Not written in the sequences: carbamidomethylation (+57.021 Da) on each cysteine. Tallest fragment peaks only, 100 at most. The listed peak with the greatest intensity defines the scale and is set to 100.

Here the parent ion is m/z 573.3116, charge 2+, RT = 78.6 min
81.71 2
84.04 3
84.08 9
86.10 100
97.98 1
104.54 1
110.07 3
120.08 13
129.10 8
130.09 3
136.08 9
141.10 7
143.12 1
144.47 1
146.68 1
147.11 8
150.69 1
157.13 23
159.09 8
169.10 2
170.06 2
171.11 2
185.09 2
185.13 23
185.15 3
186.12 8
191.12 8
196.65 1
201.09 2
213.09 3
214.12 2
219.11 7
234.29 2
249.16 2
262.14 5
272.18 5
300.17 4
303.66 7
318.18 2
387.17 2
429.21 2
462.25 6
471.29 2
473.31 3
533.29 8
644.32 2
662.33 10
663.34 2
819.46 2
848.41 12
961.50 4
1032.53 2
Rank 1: LAIWEASLDK
Match confidence: 99%
Mods: none
Explained intensity: 70%
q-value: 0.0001
Protein: Required for meiotic nuclear division protein 1 homolog (RMND1, Q9NWS8)
Residues: 315-324
Residues whose order the peaks leave open: S7-L8
Explained peaks: Imm-L/I (86.10); a2+ (157.13); b2+ (185.13); y7+ (848.41); y6+ (662.33); Imm-K-NH3 (84.08); y1+ (147.11); Imm-W (159.09); y5+ (533.29); y1-H2O+ (129.10); y4+ (462.25); y2+ (262.14); int IW-CO (272.18); y8+ (961.50); int IW (300.17); y1-NH3+ (130.09); Imm-E-H2O (84.04); int WEA (387.17); y6-H2O+ (644.32); int IWE (429.21); y9+ (1032.53); int EA (201.09)

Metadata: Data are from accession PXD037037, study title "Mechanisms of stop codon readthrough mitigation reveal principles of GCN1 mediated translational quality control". Organisms in this study: Caenorhabditis elegans and Homo sapiens. Proteins were cut into peptides with trypsin. Measured on Q Exactive HF (HCD).